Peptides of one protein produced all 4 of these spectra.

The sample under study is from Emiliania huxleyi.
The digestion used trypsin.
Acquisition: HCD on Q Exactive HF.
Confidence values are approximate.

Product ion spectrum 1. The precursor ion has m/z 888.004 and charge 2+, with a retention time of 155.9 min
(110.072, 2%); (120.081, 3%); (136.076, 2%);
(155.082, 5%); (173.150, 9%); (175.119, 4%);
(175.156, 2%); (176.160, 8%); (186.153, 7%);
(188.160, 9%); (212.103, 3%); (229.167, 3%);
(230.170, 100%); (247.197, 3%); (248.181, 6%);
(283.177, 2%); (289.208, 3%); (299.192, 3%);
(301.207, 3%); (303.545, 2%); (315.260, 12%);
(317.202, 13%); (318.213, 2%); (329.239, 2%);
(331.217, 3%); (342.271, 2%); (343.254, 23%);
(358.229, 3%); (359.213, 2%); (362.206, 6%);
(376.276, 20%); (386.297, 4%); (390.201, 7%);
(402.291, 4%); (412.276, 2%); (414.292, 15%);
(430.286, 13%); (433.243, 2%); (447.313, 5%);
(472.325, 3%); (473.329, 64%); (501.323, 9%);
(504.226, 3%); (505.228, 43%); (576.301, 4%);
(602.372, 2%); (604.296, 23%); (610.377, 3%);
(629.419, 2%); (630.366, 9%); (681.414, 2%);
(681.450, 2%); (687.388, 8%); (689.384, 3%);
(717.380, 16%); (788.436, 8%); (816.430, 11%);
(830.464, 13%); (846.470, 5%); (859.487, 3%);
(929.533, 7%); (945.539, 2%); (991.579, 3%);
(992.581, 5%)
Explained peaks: 230.17: tag ion, 362.21: a1, 376.28: y1, 390.20: b1, 473.33: y2, 505.23: b2, 576.30: a3, 604.30: b3, 629.42: y4, 689.38: a4, 717.38: b4, 830.46: b5, 846.47: y6, 929.53: b6, 945.54: y7
Top hit: [TMT6plex]-C[Carbamidomethyl]DVILVGC[Carbamidomethyl]GVPK[TMT6plex] - 99%

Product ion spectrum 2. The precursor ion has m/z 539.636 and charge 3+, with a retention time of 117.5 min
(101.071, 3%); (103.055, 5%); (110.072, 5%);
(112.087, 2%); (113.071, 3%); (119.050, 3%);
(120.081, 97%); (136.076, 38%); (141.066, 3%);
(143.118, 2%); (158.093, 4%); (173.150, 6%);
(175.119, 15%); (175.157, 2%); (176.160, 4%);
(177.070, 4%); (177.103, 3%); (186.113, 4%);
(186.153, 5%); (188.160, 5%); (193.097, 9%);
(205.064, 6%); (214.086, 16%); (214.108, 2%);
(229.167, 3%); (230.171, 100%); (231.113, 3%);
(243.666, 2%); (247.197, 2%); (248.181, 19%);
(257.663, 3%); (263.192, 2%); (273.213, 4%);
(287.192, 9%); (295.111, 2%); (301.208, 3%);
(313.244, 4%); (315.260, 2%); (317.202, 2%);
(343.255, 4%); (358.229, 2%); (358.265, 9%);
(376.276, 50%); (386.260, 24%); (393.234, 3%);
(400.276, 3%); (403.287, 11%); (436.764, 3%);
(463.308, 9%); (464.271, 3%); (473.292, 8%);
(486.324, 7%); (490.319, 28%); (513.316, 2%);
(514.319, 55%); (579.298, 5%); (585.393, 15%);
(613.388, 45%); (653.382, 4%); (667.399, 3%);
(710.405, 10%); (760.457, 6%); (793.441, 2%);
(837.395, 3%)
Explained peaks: 101.07: immonium Q, 120.08: immonium F, 136.08: immonium Y, 177.07: M[Oxidation]G-28 internal, 205.06: M[Oxidation]G internal, 230.17: tag ion, 287.19: b1, 295.11: FM[Oxidation] internal, 358.27: a2, 376.28: y1, 386.26: b2, 473.29: y2-17, 486.32: a3, 490.32: y2, 514.32: b3, 585.39: a4, 613.39: b4, 653.38: y3, 710.41: y4, 760.46: b5, 793.44: y5-64
Top hit: [TMT6plex]-GVQVFM[Oxidation]GYNK[TMT6plex] - 99%

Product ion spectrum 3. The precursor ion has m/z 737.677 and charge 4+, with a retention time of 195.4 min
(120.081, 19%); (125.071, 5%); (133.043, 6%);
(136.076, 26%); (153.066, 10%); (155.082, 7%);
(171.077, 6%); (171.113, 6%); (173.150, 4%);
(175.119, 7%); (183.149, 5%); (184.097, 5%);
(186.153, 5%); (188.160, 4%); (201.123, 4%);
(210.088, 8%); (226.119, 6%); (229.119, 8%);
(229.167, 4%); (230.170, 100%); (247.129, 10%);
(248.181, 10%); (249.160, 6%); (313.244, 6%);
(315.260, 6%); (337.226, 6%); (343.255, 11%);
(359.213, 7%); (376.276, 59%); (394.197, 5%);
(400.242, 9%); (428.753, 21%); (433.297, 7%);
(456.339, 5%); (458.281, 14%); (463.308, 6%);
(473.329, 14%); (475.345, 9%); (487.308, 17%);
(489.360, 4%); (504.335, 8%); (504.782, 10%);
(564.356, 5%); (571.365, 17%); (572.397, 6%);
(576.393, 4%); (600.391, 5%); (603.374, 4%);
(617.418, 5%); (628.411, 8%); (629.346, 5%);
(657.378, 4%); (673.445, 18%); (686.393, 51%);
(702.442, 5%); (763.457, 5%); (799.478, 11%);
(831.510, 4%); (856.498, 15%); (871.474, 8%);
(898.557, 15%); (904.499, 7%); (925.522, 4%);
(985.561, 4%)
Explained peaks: 133.04: immonium C(cam), 136.08: immonium Y, 226.12: PGA internal, 230.17: tag ion, 337.23: y4(2+), 359.21: b1, 376.28: y1, 458.28: b2, 475.35: y2, 571.37: b3, 576.39: y3, 600.39: LEK[TMT6plex] internal, 628.41: y8(2+), 673.45: y4, 686.39: b4, 763.46: YLEK[TMT6plex] internal, 799.48: b5, 856.50: b6, 898.56: y7
Top hit: [TMT6plex]-EVIDLGC[Carbamidomethyl]TAVYLEK[TMT6plex]PGAPTVK[TMT6plex] - 99%

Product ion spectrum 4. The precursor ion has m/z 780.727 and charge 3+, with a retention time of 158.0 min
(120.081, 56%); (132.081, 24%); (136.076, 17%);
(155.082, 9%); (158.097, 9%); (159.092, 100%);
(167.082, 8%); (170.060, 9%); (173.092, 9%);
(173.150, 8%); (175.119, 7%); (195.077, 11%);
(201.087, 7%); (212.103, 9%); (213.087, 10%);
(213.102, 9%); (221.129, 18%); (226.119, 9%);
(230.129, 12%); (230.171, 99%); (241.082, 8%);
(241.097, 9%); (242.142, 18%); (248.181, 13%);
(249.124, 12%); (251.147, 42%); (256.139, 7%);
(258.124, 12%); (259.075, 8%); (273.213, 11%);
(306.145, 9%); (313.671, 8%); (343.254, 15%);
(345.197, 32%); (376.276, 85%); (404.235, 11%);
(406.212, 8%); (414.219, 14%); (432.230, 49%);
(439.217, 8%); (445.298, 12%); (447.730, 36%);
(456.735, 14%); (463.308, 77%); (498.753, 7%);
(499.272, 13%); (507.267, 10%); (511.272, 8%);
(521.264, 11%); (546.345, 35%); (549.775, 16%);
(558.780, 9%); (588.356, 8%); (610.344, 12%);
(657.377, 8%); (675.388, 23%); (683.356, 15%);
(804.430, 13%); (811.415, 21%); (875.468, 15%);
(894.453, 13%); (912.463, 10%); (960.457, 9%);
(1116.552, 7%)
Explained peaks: 120.08: immonium F, 155.08: PG internal, 159.09: immonium W, 173.09: AE-28 internal, 201.09: AE internal, 221.13: TF-28 internal, 230.13: WA-28 internal, 230.17: tag ion, 249.12: TF internal, 258.12: WA internal, 306.15: TFG internal, 345.20: b1, 376.28: y1, 404.24: a2, 414.22: b2-18, 432.23: b2, 445.30: y2-18, 463.31: y2, 511.27: b3-18, 546.35: y3-64, 610.34: y3, 675.39: y4-64, 683.36: b5, 804.43: y5-64, 811.42: b6, 875.47: y6-64, 894.45: b7-18, 912.46: b7, 1116.55: b9
Top hit: [TMT6plex]-DSPPGQTFGVWAEEM[Oxidation]SK[TMT6plex] - 99%

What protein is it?
Gfo/Idh/MocA-like oxidoreductase N-terminal domain-containing protein (EHUX00137_LOCUS18979, A0A6V2RGI0).

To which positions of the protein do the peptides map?
CDVILVGCGVPK (54-65), DSPPGQTFGVWAEEMSK (100-116), EVIDLGCTAVYLEKPGAPTVK (152-172), GVQVFMGYNK (185-194).

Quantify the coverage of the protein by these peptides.
60/413 residues (15%).